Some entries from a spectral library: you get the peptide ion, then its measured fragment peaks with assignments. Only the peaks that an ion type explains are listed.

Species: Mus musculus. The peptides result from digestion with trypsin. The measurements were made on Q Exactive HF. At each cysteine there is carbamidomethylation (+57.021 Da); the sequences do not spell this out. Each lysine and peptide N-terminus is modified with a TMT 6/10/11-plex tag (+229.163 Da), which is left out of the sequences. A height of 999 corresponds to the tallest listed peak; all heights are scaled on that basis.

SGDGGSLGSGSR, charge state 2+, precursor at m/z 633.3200
112.087 236 Imm-R-NH3
158.093 356 y1-NH3
175.119 705 y1
230.171 999 tag ion
245.124 169 y2-NH3
289.207 131 a1
302.146 113 y3-NH3
317.202 185 b1
374.224 55 b2
389.179 53 y4-NH3
446.200 86 y5-NH3
463.226 94 y5
489.251 423 b3
576.311 76 y6
603.292 176 b5
624.313 120 p-H2O 2+
662.332 179 a6
672.316 147 b6-H2O
690.327 427 b6
759.376 86 y9-H2O
775.415 94 a7
777.386 808 y9
803.409 110 b7
860.431 133 b8
947.463 68 b9
949.437 103 y11
P(correct): 0.99